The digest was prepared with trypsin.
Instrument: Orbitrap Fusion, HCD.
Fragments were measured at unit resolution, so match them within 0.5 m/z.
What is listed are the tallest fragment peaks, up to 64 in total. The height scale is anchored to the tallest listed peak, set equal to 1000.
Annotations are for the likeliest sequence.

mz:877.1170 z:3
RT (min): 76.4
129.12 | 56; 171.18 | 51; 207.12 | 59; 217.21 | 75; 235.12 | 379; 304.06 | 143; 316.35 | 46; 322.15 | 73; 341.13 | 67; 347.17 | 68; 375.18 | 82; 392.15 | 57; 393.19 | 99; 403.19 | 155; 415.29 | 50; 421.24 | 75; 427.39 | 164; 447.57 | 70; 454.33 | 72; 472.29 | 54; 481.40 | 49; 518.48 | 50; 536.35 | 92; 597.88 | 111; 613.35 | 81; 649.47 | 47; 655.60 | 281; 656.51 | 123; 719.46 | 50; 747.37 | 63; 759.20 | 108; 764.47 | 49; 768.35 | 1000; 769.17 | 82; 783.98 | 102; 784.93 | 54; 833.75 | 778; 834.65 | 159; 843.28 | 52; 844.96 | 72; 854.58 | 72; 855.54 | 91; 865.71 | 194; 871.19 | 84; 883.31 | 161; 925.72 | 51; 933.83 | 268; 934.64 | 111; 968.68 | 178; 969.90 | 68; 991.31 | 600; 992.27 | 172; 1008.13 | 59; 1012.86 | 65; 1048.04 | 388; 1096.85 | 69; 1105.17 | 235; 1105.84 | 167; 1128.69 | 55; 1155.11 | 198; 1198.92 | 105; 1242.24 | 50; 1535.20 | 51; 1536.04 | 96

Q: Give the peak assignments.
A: 854.58 [y9] | 968.68 [y10 +N] | 597.88 [y12(2+) +LI] | 719.46 [y14(2+) +QD] | 1535.20 [y15 +P] | 768.35 [y15(2+)] | 833.75 [y16(2+) +M] | 883.31 [y17(2+) +V] | 933.83 [y18(2+) +T] | 991.31 [y19(2+) +D] | 1048.04 [y20(2+) +I] | 1105.17 [y21(2+) +D] | 1155.11 [y22(2+) +V] | 235.12 [b2 +M(ox)S] | 322.15 [b3 +S] | 421.24 [b4 +V] | 536.35 [b5 +D] | 649.47 [b6 +I] | 764.47 [b7 +D] | 865.71 [b8 +T] | 759.20 [y15-H2O(2+)] | 217.21 [b2-H2O] | 403.19 [b4-H2O] | 518.48 [b5-H2O] | 207.12 [a2] | 655.60 [y7 or y13(2+)]

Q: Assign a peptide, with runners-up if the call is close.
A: M(ox)SSVDIDTVMPQDLINAKPAAAAVR
Probability: 99%